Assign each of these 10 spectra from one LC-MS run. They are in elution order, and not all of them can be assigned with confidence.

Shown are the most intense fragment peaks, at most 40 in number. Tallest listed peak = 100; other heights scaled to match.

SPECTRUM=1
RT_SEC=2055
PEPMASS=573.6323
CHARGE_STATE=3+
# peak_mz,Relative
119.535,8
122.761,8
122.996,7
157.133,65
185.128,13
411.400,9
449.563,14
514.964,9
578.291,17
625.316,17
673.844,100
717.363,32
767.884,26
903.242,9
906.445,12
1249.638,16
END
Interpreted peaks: y(10)+ = 1249.638 | y(10)++ = 625.316 | y(11)++ +P = 673.844 | y(12)++ +S = 717.363 | y(13)++ +T = 767.884 | b(2)+ +AL = 185.128 | a(2)+ = 157.133
Peptide: ALTSPPTERHPQQEK, 90%
Calculated monoisotopic mass: 1717.8747 Da | Cleavages seen: 4 of 14

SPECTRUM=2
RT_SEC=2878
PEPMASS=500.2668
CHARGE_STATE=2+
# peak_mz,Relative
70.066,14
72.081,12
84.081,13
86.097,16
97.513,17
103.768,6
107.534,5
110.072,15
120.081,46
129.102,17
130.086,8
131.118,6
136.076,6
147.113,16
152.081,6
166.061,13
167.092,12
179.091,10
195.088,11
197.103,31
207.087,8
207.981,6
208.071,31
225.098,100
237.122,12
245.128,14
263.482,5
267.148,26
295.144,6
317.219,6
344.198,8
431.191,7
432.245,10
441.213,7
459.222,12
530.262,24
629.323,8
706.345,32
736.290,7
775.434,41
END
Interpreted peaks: y(1)+ +K = 147.113 | y(3)+ +AV = 317.219 | y(4)+ +D = 432.245 | y(7)+ +PFV = 775.434 | b(2)+ +SH = 225.098 | y(1)-H2O+ = 129.102 | y(1)-NH3+ = 130.086 | b(2)-H2O+ = 207.087 | a(2)+ = 197.103 | int PF = 245.128 | int PFV = 344.198 | int PFVD = 459.222 | int PFVDA = 530.262 | immonium P = 70.066 | immonium V = 72.081 | immonium K-NH3 = 84.081 | immonium H = 110.072 | immonium F = 120.081
Peptide: SHPFVDAVK, 99%
Calculated monoisotopic mass: 998.5185 Da | Cleavages seen: 4 of 8

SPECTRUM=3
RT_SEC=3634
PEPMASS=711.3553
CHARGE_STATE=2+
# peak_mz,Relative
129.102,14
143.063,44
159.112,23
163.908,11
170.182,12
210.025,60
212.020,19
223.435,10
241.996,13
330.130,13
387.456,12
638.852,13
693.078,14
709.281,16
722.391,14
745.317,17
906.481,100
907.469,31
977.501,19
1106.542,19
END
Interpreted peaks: y(6)+ = 722.391 | y(8)+ +PS = 906.481 | y(9)+ +A = 977.501 | y(10)+ +E = 1106.542 | a(2)+ = 159.112 | int EEA = 330.130
Peptide: SVEEAPSPAELHR, 90%
Calculated monoisotopic mass: 1420.6947 Da | Cleavages seen: 4 of 12

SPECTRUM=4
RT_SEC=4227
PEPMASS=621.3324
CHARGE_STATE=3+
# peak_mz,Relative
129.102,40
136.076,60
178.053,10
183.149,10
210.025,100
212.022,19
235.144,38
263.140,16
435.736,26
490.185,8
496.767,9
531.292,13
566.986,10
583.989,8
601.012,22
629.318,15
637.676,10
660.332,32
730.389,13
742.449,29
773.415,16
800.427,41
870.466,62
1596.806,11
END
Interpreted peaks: y(5)+ = 531.292 | y(6)+ +E = 660.332 | y(7)+ +L = 773.415 | y(8)+ +P = 870.466 | y(8)++ = 435.736 | y(11)++ +YSH = 629.318 | y(14)++ +TKL = 800.427 | b(2)+ +YV = 263.140 | b(8)++ = 496.767 | a(2)+ = 235.144 | immonium Y = 136.076
Peptide: YVTKLYSHPLEASPTR, 90%
Calculated monoisotopic mass: 1860.9734 Da | Cleavages seen: 6 of 15

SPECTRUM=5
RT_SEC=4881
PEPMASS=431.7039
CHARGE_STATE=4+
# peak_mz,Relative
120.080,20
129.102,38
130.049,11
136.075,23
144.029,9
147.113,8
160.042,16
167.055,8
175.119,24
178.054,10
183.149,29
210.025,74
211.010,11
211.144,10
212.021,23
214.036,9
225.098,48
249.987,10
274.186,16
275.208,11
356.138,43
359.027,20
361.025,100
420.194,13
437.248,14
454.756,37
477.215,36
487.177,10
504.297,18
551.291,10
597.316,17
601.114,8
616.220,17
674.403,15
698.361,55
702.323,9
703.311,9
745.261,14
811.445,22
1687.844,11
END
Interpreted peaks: y(1)+ +K = 147.113 | y(4)+ +YMR = 597.316 | y(5)+ +T = 698.361 | y(6)+ +L = 811.445 | y(7)++ +P = 454.756 | b(2)+ +SH = 225.098 | b(3)+ +M = 356.138 | b(4)+ +M = 487.177 | b(5)+ +E = 616.220 | b(6)+ +E = 745.261 | y(1)-H2O+ = 129.102 | immonium Y = 136.075
Peptide: SHMMEEAPLTYMRK, 99%
Calculated monoisotopic mass: 1722.7892 Da | Cleavages seen: 10 of 13

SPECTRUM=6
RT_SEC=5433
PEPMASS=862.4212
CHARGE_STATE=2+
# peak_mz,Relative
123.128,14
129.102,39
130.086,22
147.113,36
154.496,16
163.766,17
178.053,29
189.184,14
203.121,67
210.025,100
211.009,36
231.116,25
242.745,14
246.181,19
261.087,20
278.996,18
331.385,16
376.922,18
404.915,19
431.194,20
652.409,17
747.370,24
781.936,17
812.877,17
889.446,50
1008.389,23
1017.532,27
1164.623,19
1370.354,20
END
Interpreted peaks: y(1)+ +K = 147.113 | y(2)+ +V = 246.181 | y(8)+ = 889.446 | y(9)+ +K = 1017.532 | y(10)+ +F = 1164.623 | y(13)++ +EAE = 747.370 | y(14)++ +M = 812.877 | b(2)+ +VM = 231.116 | b(4)+ +EA = 431.194 | y(1)-H2O+ = 129.102 | y(1)-NH3+ = 130.086 | a(2)+ = 203.121
Peptide: VMEAEFKSC(+57.02)PADLVK, 99%
Calculated monoisotopic mass: 1722.8321 Da | Cleavages seen: 8 of 14

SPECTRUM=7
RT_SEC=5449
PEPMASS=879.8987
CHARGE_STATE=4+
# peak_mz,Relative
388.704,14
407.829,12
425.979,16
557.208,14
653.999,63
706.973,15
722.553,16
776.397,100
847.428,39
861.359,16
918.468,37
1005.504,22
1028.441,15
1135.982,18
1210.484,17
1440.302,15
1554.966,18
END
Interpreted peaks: y(6)+ = 776.397 | y(6)++ = 388.704 | y(7)+ +A = 847.428 | y(8)+ +A = 918.468 | y(9)+ +S = 1005.504 | b(13)+ = 1210.484 | b(22)-H2O++ = 1028.441
Peptide: GHPSPSGADMDSAPPSSHAEGTPVGGQSAAPLDFER, 60%

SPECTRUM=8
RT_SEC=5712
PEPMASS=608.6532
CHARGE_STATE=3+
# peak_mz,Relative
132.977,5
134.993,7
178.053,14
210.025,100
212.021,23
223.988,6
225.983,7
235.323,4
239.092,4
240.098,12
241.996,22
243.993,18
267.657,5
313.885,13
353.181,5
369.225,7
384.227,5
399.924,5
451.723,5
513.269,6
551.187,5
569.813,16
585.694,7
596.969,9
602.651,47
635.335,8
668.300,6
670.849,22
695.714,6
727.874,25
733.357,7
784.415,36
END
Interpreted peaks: y(3)+ +PPR = 369.225 | y(6)++ +ERL = 384.227 | y(8)++ +EE = 513.269 | y(9)++ +L = 569.813 | y(10)++ +M = 635.335 | y(11)++ +A = 670.849 | y(12)++ +N = 727.874 | y(13)++ +L = 784.415 | b(2)-NH3+ = 240.098 | b(3)-NH3+ = 353.181 | precursor-H2O+++ = 602.651
Peptide: QQLNAMLEEERLPPR, 99%
Calculated monoisotopic mass: 1822.9360 Da | Cleavages seen: 8 of 14

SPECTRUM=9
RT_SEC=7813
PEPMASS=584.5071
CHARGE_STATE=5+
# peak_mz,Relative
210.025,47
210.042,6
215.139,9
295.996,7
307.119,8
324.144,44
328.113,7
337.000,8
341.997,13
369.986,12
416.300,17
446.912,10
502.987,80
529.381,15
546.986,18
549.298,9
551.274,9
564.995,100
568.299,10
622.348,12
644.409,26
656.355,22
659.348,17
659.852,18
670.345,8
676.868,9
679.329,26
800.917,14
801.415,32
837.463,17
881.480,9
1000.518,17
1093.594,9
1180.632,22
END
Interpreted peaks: y(3)+ +LKR = 416.300 | y(4)+ +L = 529.381 | y(5)+ +D = 644.409 | y(9)+ = 1093.594 | y(10)+ +S = 1180.632 | y(11)++ +H = 659.348 | y(13)++ +PW = 800.917 | b(2)+ +WH = 324.144 | b(4)+ +LN = 551.274 | b(5)+ +Q = 679.329 | b(12)++ = 659.852 | b(14)++ +PW = 801.415
Peptide: WHLNQPGTGTLLPWHSYNTADLLKR, 90%
Calculated monoisotopic mass: 2917.4987 Da | Cleavages seen: 10 of 24

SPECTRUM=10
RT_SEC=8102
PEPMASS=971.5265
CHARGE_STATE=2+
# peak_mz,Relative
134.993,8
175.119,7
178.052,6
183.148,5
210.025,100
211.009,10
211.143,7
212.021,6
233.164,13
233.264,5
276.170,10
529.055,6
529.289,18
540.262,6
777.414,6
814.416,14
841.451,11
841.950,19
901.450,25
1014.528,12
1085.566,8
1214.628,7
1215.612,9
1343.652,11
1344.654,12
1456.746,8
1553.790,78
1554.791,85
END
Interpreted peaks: y(1)+ +R = 175.119 | y(4)+ +PWA = 529.289 | y(7)+ +GVE = 814.416 | y(8)+ +S = 901.450 | y(9)+ +L = 1014.528 | y(10)+ +A = 1085.566 | y(11)+ +E = 1214.628 | y(12)+ +E = 1343.652 | y(13)+ +L = 1456.746 | y(14)+ +P = 1553.790 | y(14)++ = 777.414 | y(15)++ +K = 841.451 | a(2)+ = 233.164 | int PL-CO = 183.148 | int PL = 211.143 | int FK = 276.170 | int PLEEA = 540.262 | y(15)++ M+1 = 841.950 | y(12)+ M+1 = 1344.654 | y(14)+ M+1 = 1554.791
Peptide: LFKPLEEALSGVEPWAR, 99%
Calculated monoisotopic mass: 1941.0360 Da | Cleavages seen: 11 of 16

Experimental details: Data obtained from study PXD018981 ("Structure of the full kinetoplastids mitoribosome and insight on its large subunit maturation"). Species in the dataset: Leishmania tarentolae and Trypanosoma cruzi cruzi. Proteins were cut into peptides with trypsin. Instrument = Q Exactive.